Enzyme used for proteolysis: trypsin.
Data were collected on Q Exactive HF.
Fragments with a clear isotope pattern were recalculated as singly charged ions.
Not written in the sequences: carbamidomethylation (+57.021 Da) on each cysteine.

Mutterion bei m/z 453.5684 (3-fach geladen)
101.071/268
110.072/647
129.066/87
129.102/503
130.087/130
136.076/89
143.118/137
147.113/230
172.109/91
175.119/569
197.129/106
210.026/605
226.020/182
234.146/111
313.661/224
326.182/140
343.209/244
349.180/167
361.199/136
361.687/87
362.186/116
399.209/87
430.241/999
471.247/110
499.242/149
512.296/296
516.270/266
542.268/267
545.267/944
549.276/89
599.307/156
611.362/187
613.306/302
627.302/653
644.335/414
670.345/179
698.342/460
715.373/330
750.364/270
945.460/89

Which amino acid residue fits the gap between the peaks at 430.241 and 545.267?
The gap comes to 115.026. The residue that fits is aspartate (D), residue mass 115.027.

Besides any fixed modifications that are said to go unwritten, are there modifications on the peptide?
None to report.

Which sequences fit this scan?
QLHHQAVDSPAR, probability 0.99

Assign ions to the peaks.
{"101.071": "a1", "110.072": "H immonium", "172.109": "y3++", "175.119": "y1", "313.661": "b5-H2O++", "326.182": "y3-NH3", "343.209": "y3", "349.180": "b6-H2O++", "361.199": "b3-H2O", "362.186": "b3-NH3", "399.209": "b7-NH3++", "430.241": "y4", "499.242": "b4-NH3", "516.270": "b4", "545.267": "y5", "627.302": "b5-NH3", "644.335": "b5", "698.342": "b6-NH3", "715.373": "b6"}

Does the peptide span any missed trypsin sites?
There are none.